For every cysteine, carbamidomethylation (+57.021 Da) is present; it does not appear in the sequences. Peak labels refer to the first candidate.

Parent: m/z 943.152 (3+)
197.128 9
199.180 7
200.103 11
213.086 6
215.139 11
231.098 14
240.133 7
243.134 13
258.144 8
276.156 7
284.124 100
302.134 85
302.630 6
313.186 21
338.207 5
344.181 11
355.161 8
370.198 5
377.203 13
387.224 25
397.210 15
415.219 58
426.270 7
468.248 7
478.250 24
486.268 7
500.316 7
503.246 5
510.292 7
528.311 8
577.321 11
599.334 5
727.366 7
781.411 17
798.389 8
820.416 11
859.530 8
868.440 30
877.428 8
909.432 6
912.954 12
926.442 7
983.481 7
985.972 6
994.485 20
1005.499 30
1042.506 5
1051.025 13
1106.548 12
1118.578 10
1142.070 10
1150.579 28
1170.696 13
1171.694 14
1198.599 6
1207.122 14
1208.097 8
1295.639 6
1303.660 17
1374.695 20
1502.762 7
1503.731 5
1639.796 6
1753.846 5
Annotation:
y2 +EK: 276.156
y3 +T: 377.203
y4 +T: 478.250
y5 +V: 577.321
y7 +GF: 781.411
y8 +S: 868.440
y9 +H: 1005.499
y9²⁺: 503.246
y10 +I: 1118.578
y12 +GQ: 1303.660
y13 +A: 1374.695
y14 +Q: 1502.762
y15 +H: 1639.796
y15²⁺: 820.416
y16 +N: 1753.846
y16²⁺: 877.428
y17²⁺ +A: 912.954
y18²⁺ +Y: 994.485
y19²⁺ +L: 1051.025
y21²⁺ +AQ: 1150.579
y22²⁺ +I: 1207.122
b3 +ATE: 302.134
b4 +I: 415.219
b5 +I: 528.311
b6 +A: 599.334
b13²⁺: 727.366
y2-H2O: 258.144
y18-NH3²⁺: 985.972
y19-NH3²⁺: 1042.506
y20-NH3²⁺: 1106.548
y21-NH3²⁺: 1142.070
y22-NH3²⁺: 1198.599
b3-H2O: 284.124
b4-H2O: 397.210
b5-H2O: 510.292
a4: 387.224
internal-AQ: 200.103
internal-TE-H2O: 213.086
internal-EI-CO: 215.139
internal-TE: 231.098
internal-EI: 243.134
internal-IAQ: 313.186
internal-TEI: 344.181
internal-IIAQ: 426.270
Likeliest peptide: ATEIIAQLYANHQAGQIHSGFVTTEK (almost certain, 99%)
Mods: none
Chemical formula: C125H195N35O40
Theoretical neutral mass: 2826.4301 Da
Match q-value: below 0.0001
Protein match: T-complex protein 1 subunit theta (EmuJ_000683800, A0A068YAT9)
Location: 460-485
Taxon: Echinococcus multilocularis
Precursor neutral mass: 2826.434 Da

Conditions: Derived from Echinococcus multilocularis. Sample conditions: material: metacestode vesicle tissue; method: nanoLC C18, Q Exactive, data-dependent label-free. Protein digestion was performed with trypsin. Fragmentation method: HCD.